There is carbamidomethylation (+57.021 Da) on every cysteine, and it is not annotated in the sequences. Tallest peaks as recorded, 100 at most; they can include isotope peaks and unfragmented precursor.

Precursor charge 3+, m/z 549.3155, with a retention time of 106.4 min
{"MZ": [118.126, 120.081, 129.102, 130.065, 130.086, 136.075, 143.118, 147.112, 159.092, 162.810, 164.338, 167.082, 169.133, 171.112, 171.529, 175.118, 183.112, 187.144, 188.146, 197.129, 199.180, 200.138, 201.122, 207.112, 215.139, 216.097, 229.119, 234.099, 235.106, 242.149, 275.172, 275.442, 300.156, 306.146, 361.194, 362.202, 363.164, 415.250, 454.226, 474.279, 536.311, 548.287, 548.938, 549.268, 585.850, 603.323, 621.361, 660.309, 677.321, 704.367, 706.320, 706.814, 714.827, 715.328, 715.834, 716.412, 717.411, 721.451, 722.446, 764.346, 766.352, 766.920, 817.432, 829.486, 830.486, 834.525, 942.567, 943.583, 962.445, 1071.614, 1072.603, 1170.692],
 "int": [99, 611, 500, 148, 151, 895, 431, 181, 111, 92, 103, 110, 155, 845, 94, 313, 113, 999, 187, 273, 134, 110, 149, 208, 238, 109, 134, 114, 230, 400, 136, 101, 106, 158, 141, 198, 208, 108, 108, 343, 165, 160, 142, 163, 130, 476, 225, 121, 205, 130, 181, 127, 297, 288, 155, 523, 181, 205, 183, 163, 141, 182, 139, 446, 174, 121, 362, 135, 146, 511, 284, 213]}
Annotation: y(1) +R = 175.12, y(5) = 474.28, y(6) +E = 603.32, y(7) +L = 716.41, y(8) +L = 829.49, y(8)^2 = 415.25, y(9) +L = 942.57, y(10) +E = 1071.61, y(10)^2 = 536.31, y(11) +V = 1170.69, y(11)^2 = 585.85, y(12)^2 +A = 621.36, y(15)^2 +GAY = 766.92, b(2) +LG = 171.11, b(3) +A = 242.15, b(7) = 704.37, b(8) +L = 817.43, a(2) = 143.12, int(VE-CO) = 201.12, int(AY-CO) = 207.11, int(VE) = 229.12, int(AY) = 235.11, int(AVE) = 300.16, int(AYA) = 306.15, int(GAYA) = 363.16, Y immonium = 136.08, y(7) isotope = 717.41, y(8) isotope = 830.49
Possible peptides: {"LGAYAVELLLEGKGGR": "99%"}
Modified residues: none; Chemical formula: C74H124N20O22; Error: +2.9 ppm; Share of listed intensity explained: 50%; Source protein: ATP-dependent 6-phosphofructokinase (pfkA, A0ABM5LZW5); Protein positions: 267-282; Organism: Bacillus atrophaeus; Order taken from the database: G12-G15

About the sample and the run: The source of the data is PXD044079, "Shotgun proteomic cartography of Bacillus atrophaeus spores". Species: Bacillus atrophaeus ATCC 9372. Sample conditions: strain: ATCC 9372; material: spores; extract: SDS-PAGE single band, trypsin digest. Digestion: trypsin. Spectra from Q Exactive HF.